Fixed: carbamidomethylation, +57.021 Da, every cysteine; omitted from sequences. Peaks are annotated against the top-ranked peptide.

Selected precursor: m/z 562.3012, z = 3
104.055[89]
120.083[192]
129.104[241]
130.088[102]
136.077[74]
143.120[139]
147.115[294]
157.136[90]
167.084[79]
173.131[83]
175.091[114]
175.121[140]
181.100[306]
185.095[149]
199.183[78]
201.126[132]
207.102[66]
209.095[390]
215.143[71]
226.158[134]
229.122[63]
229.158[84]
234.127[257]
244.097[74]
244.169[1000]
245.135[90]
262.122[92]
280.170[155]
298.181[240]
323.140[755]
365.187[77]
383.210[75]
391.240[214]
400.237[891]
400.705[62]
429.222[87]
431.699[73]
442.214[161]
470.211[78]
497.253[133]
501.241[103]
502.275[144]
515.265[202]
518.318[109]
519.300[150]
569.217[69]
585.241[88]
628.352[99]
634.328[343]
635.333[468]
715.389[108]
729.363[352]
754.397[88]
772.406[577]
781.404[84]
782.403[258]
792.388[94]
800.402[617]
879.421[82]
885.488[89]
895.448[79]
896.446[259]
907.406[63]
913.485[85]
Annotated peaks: 175.121 -> y1 +R | 400.237 -> y3 +PQ | 515.265 -> y4 +D | 628.352 -> y5 +L | 715.389 -> y6 +S | 772.406 -> y7 +G | 885.488 -> y8 +L | 729.363 -> b6 | 365.187 -> b6++ | 800.402 -> b7 +A | 400.705 -> b7++ | 913.485 -> b8 +L | 383.210 -> y3-NH3 | 497.253 -> y4-H2O | 754.397 -> y7-H2O | 634.328 -> b12-H2O++
Ranked matches:
#1 TRQDIDALGSLDPQR (prob. 99%)
Mods: none
Molecular formula: C69H117N23O26
Monoisotopic mass: 1683.8540 Da
From protein: Uroporphyrinogen decarboxylase (hemE, A0A1D2LR59)
Residues: 107-121
Organism: Brochothrix thermosphacta
Observed mass: 1683.882 Da
Residues whose order the peaks leave open: T1-D6, P13-Q14

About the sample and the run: Proteins were proteolysed with trypsin. The instrument in this experiment was Q Exactive HF-X; ions were fragmented by HCD.